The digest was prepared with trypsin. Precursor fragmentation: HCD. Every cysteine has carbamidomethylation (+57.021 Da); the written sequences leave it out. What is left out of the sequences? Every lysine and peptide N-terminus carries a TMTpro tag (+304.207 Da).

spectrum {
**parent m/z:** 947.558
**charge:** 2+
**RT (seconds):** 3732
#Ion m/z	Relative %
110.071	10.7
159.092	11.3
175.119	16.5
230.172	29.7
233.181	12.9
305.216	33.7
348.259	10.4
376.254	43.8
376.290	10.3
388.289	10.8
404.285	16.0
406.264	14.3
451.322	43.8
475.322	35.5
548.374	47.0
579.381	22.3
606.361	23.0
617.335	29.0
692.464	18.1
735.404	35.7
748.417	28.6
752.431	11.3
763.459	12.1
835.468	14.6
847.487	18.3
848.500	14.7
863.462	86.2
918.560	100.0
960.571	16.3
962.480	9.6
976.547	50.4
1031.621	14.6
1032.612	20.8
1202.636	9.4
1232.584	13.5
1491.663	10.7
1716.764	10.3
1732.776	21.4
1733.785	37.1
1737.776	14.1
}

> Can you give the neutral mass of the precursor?
1893.101 Da, which is the difference m/z − 1.00728 multiplied by 2.

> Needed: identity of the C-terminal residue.
That is lysine (K).

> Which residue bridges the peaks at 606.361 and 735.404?
The separation is 129.043, consistent with glutamate (E) at residue mass 129.043.

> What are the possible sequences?
AVMEQIPEIQK - 99%

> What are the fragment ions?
{"y1": 451.32, "y2": 579.38, "y3": 692.46, "y5": 918.56, "b1": 376.25, "b2": 475.32, "b3": 606.36, "b4": 735.40, "b5": 863.46, "b6": 976.55, "b8": 1202.64, "a1": 348.26, "a5": 835.47, "tag ion": 305.22}